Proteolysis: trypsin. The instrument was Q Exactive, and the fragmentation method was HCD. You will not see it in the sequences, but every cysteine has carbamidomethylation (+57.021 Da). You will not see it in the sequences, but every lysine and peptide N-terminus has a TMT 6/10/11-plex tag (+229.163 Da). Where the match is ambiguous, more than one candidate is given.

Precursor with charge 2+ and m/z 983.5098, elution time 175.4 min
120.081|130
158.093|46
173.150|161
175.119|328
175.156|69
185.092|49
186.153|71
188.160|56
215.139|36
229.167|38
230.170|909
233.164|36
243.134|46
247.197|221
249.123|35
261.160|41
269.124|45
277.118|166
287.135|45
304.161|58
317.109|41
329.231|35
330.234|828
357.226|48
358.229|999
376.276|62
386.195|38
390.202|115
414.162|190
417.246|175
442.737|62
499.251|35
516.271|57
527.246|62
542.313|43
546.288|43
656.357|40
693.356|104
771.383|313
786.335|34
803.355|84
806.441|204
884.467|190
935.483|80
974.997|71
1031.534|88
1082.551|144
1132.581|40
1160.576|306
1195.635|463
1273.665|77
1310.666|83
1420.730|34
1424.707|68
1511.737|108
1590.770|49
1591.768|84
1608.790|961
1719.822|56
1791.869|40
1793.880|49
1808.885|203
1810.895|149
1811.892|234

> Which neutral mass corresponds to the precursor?
1965.005 Da, obtained as 2 × (m/z − 1.00728).

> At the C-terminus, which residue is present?
Arginine (R).

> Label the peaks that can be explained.
120.081 [imm F], 158.093 [y1-NH3], 175.119 [y1], 185.092 [int(PS)], 215.139 [int(EI-CO)], 230.170 [cleaved tag], 233.164 [int(LF-CO)], 243.134 [int(EI)], 249.123 [int(FE-CO)], 261.160 [int(LF)], 277.118 [int(FE)], 287.135 [y2-NH3], 304.161 [y2], 317.109 [int(SND)], 330.234 [a1], 358.229 [b1], 390.202 [int(LFE)], 414.162 [int(PSND)], 417.246 [y3], 527.246 [int(PSNDL)], 542.313 [b3], 546.288 [y4], 656.357 [b4], 693.356 [y5], 771.383 [b5], 806.441 [y6], 884.467 [b6], 935.483 [y7], 974.997 [precursor-NH3^2], 1031.534 [b7], 1082.551 [y8], 1132.581 [a8], 1160.576 [b8], 1195.635 [y9], 1273.665 [b9], 1310.666 [y10], 1420.730 [b10], 1424.707 [y11], 1511.737 [y12], 1590.770 [y13-H2O], 1591.768 [y13-NH3], 1608.790 [y13]

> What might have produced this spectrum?
QPSNDLFEIFEIER
Match probability: 99%